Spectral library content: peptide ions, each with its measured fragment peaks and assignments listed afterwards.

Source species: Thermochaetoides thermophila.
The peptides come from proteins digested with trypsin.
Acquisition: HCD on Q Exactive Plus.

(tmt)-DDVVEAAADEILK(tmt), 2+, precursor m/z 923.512
102.61; 9%
110.07; 12%
120.08; 22%
136.08; 19%
159.09; 25%
173.47; 56%
175.12; 19%
204.09; 9%
230.17; 86% <tag ion>
248.18; 32%
270.11; 10%
301.24; 9%
329.24; 24%
345.20; 16% <b1+>
376.27; 100% <y1+>
400.27; 9%
460.22; 51% <b2+>
475.34; 14%
489.36; 30% <y2+>
513.36; 9%
541.39; 19%
559.29; 31% <b3+>
562.37; 19%
602.44; 10% <y3+>
658.36; 32% <b4+>
691.42; 10%
725.44; 15%
731.48; 22% <y4+>
742.43; 10%
787.40; 36% <b5+>
836.48; 9%
846.52; 13% <y5+>
852.54; 10%
856.49; 10%
858.44; 31% <b6+>
909.18; 26%
909.51; 30%
909.85; 14%
914.51; 24% <p-H2O++>
917.55; 21% <y6+>
918.17; 17%
929.47; 22% <b7+>
942.55; 9%
949.42; 10%
969.56; 9%
978.49; 15%
988.59; 20% <y7+>
1000.51; 13% <b8+>
1048.49; 15%
1059.62; 25% <y8+>
1090.25; 10%
1090.59; 15%
1115.54; 27% <b9+>
1164.60; 10%
1170.65; 13% <y9-H2O+>
1188.67; 22% <y9+>
1244.58; 24% <b10+>
1287.74; 14% <y10+>
1357.67; 18% <b11+>
1386.80; 16% <y11+>
1394.73; 9%
1470.75; 11% <b12+>
1690.90; 10%
1691.90; 18%
ID confidence: 0.99

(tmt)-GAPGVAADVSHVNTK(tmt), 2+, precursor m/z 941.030
104.56; 20%
104.56; 9%
104.61; 17%
104.62; 8%
110.07; 7% <imm(H)>
173.46; 15%
173.47; 17%
230.17; 57% <tag ion>
287.19; 26% <b1+>
330.23; 51% <a2+>
358.23; 100% <b2+>
376.27; 27% <y1+>
477.32; 29% <y2+>
511.25; 9% <int(PGVAAD)>
512.30; 15% <b4+>
583.37; 28% <a5+>
587.31; 7% <b11-H2O++>
590.36; 6%
591.36; 75% <y3+>
596.32; 7% <b11++>
611.37; 37% <b5+>
682.41; 28% <b6+>
690.43; 40% <y4+>
702.87; 13% <b13++>
753.45; 16% <b7+>
762.42; 57% <y13++>
797.94; 7% <y14++>
827.49; 32% <y5+>
834.41; 9%
862.97; 10%
863.47; 13%
868.47; 84% <b8+>
914.52; 46% <y6+>
918.52; 6%
919.02; 8%
919.52; 13%
924.50; 8%
932.03; 39% <p-H2O++>
932.52; 54% <p-NH3++>
933.48; 8%
967.54; 30% <b9+>
971.51; 15%
1013.59; 58% <y7+>
1036.56; 7% <b10-H2O+>
1054.57; 30% <b10+>
1128.62; 18% <y8+>
1163.63; 9% <a11+>
1173.62; 7% <b11-H2O+>
1191.63; 36% <b11+>
1199.65; 25% <y9+>
1262.71; 6% <a12+>
1270.69; 33% <y10+>
1290.69; 21% <b12+>
1369.74; 9%
1404.74; 12% <b13+>
1426.78; 11% <y12+>
1505.80; 9%
1506.82; 10% <y13-NH3+>
1522.83; 7%
1523.83; 63% <y13+>
1651.89; 9%
1722.93; 6%
1723.92; 24%
1724.93; 28%
ID confidence: 0.99

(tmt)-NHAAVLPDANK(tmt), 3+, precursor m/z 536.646
143.12; 1%
167.06; 2%
175.12; 2%
185.09; 4% <int(PD-CO)>
213.09; 10% <int(PD)>
227.14; 2%
230.17; 11% <tag ion>
241.14; 13% <b2++>
262.66; 4%
276.16; 2%
276.66; 44% <b3++>
284.12; 4% <int(PDA)>
298.18; 3%
299.06; 9%
303.66; 2% <b4-NH3++>
311.68; 4%
312.18; 100% <b4++>
330.27; 1%
344.18; 2%
344.21; 3% <b1+>
347.71; 21%
359.03; 1%
361.21; 1%
361.71; 36% <b5++>
376.28; 10% <y1+>
378.22; 1% <y5-H2O++>
378.71; 3% <y5-NH3++>
386.72; 1%
387.22; 31% <y5++>
404.26; 1%
415.04; 3%
418.20; 2%
418.25; 2% <b6++>
443.76; 3% <y6++>
453.28; 2% <a2+>
473.29; 2% <y2-NH3+>
481.27; 12% <b2+>
490.32; 15% <y2+>
515.83; 11%
528.82; 4%
544.33; 1% <y3-NH3+>
552.31; 10% <b3+>
560.35; 1%
561.36; 31% <y3+>
595.35; 1% <a4+>
597.35; 2%
622.35; 1%
623.35; 29% <b4+>
659.36; 1% <y4-NH3+>
676.38; 21% <y4+>
694.42; 4% <a5+>
718.89; 2%
721.42; 1%
722.42; 28% <b5+>
727.38; 1%
727.89; 2%
728.89; 2%
755.42; 2% <y5-H2O+>
756.41; 2% <y5-NH3+>
772.43; 3%
773.44; 59% <y5+>
807.51; 1% <a6+>
835.50; 11% <b6+>
886.52; 3% <y6+>
ID confidence: 0.99

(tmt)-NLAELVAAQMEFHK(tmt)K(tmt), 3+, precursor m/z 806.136
110.07; 12% <imm(H)>
120.08; 8% <imm(F)>
155.13; 6%
159.09; 8%
173.15; 7%
173.47; 29%
175.12; 7%
230.17; 60% <tag ion>
248.18; 17%
344.21; 19% <b1+>
376.27; 30% <y1+>
385.73; 7%
429.30; 6% <a2+>
435.27; 11%
435.80; 12% <y3++>
457.30; 16% <b2+>
470.79; 13%
473.33; 6%
509.33; 20% <y4++>
528.33; 18% <b3+>
573.85; 8% <y5++>
612.39; 12%
632.31; 6%
639.37; 8% <y6++>
657.38; 33% <b4+>
681.85; 5%
703.40; 10% <y7++>
733.53; 20% <y2+>
738.92; 11% <y8++>
754.43; 6%
770.46; 37% <b5+>
774.44; 17% <y9++>
796.96; 6%
800.14; 18% <p-H2O+++>
800.46; 35% <p-NH3+++>
823.98; 10% <y10++>
869.53; 30% <b6+>
870.60; 13%
871.60; 8%
880.52; 14% <y11++>
940.56; 20% <b7+>
945.04; 13% <y12++>
980.56; 20% <y13++>
990.52; 8%
1007.57; 5%
1011.60; 17% <b8+>
1017.66; 13% <y4+>
1021.07; 7% <b14++>
1037.10; 8% <y14++>
1060.58; 5%
1094.12; 13%
1110.69; 6%
1122.13; 8%
1123.13; 15%
1129.64; 12%
1130.14; 51%
1131.64; 100%
1139.66; 9% <b9+>
1146.70; 14% <y5+>
1277.75; 11% <y6+>
1453.81; 14%
1456.82; 6%
1457.83; 6%
1547.87; 5% <y9+>
ID confidence: 0.99

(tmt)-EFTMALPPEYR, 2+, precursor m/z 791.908
110.07; 6%
120.08; 8% <imm(F)>
136.08; 12% <imm(Y)>
173.15; 11%
173.46; 25%
173.47; 11%
175.12; 32% <y1+>
186.15; 6%
230.17; 85% <tag ion>
248.18; 17%
321.15; 7% <y2-NH3+>
324.15; 9% <int(PPE)>
331.22; 18% <a1+>
338.18; 71% <y2+>
359.21; 34% <b1+>
361.21; 17%
367.27; 14%
376.27; 24%
393.23; 5%
478.28; 6% <a2+>
487.22; 5% <int(PPEY)>
506.28; 14% <b2+>
547.29; 11%
564.28; 7% <y4+>
588.34; 9%
601.30; 13%
603.40; 5%
607.33; 23% <b3+>
644.30; 38% <y5-NH3+>
661.33; 66% <y5+>
674.33; 13%
701.42; 6%
710.37; 7% <a4+>
733.53; 8%
736.40; 13%
738.37; 37% <b4+>
741.46; 7%
769.89; 9%
774.41; 17% <y6+>
781.42; 9%
782.90; 13% <p-H2O++>
803.37; 9%
809.41; 100% <b5+>
841.53; 10%
845.45; 21% <y7+>
848.56; 6%
872.39; 7%
890.40; 15%
894.50; 7% <a6+>
921.49; 6%
922.49; 92% <b6+>
976.49; 20% <y8+>
995.63; 9%
1036.55; 27%
1077.54; 25% <y9+>
1100.54; 10%
1107.59; 18%
1224.61; 39% <y10+>
1245.63; 9% <b9+>
1353.64; 15%
1408.67; 6%
1424.66; 10%
1425.68; 41%
1428.69; 52%
ID confidence: 0.99

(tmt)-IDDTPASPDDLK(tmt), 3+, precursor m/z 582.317
120.08; 3%
133.04; 3%
157.10; 4% <int(SP-CO)>
169.10; 6% <int(PA)>
173.46; 4%
173.47; 8%
175.12; 5%
185.09; 9% <int(SP)>
213.09; 14% <int(PD)>
230.17; 15% <tag ion>
238.12; 4% <int(PAS-H2O)>
248.18; 13%
256.13; 9% <int(PAS)>
300.12; 3% <int(SPD)>
315.26; 3% <a1+>
328.11; 22% <int(PDD)>
328.67; 3%
343.25; 8% <b1+>
363.20; 3%
372.21; 4%
376.27; 60% <y1+>
377.20; 3%
386.21; 4%
399.73; 3% <y5-H2O++>
408.23; 3%
408.74; 48% <y5++>
413.20; 3%
415.15; 5% <int(SPDD)>
425.26; 9%
430.28; 8% <a2+>
441.20; 3% <int(PDDL)>
452.25; 7% <y6++>
458.28; 8% <b2+>
489.36; 42% <y2+>
536.29; 8%
543.37; 6%
573.31; 47% <b3+>
604.39; 47% <y3+>
630.32; 8%
646.36; 5% <a4+>
653.34; 5%
656.34; 19% <b4-H2O+>
673.35; 5%
674.35; 100% <b4+>
698.03; 4%
703.40; 4%
717.86; 3%
719.41; 58% <y4+>
729.40; 3%
753.40; 3% <b5-H2O+>
760.42; 3%
771.41; 4% <b5+>
798.46; 4% <y5-H2O+>
814.45; 14% <a6+>
816.46; 68% <y5+>
842.44; 46% <b6+>
885.48; 3% <y6-H2O+>
889.46; 4%
901.48; 14% <a7+>
903.50; 13% <y6+>
911.46; 19% <b7-H2O+>
929.48; 41% <b7+>
956.52; 3% <y7-H2O+>
974.53; 4% <y7+>
ID confidence: 0.99